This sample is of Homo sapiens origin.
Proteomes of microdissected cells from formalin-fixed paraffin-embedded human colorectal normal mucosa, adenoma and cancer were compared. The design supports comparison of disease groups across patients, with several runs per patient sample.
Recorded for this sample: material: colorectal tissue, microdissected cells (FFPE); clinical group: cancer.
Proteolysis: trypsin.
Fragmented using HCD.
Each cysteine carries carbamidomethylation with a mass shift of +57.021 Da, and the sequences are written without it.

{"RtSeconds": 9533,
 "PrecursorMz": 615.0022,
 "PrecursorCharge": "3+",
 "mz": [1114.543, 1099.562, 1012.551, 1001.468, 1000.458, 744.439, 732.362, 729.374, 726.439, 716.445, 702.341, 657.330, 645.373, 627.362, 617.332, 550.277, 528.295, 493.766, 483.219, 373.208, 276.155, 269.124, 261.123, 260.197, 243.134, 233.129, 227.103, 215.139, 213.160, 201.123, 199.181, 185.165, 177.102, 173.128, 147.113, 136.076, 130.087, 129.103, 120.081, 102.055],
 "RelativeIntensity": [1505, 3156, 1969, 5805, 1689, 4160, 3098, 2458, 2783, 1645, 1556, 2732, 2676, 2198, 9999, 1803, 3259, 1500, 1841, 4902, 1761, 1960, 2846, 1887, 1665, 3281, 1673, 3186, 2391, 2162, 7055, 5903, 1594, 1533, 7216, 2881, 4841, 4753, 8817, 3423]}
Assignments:
mz,ion
147.113,y(1)
276.155,y(2)
617.332,y(5)
732.362,y(6)
550.277,y(10)^2
243.134,b(2)
645.373,b(5)
744.439,b(6)
1012.551,b(9)
129.103,y(1)-H2O
130.087,y(1)-NH3
528.295,b(4)-H2O
627.362,b(5)-H2O
102.055,a(1)
215.139,a(2)
716.445,a(6)
269.124,PGN internal
483.219,PGNVD internal
120.081,immonium F
First choice: ELFRVVPGNVDPMLEK (very high, 99%)
Calculated monoisotopic mass: 1841.9710 Da; Explained intensity: 53%; From protein: CMP-N-acetylneuraminate-beta-galactosamide-alpha-2,3-sialyltransferase 1 (ST3GAL1, Q11201); Precursor neutral mass: 1841.985 Da; Order not fixed by the main ion series: E1-L2, F3-V5, P7-N9, P12-L14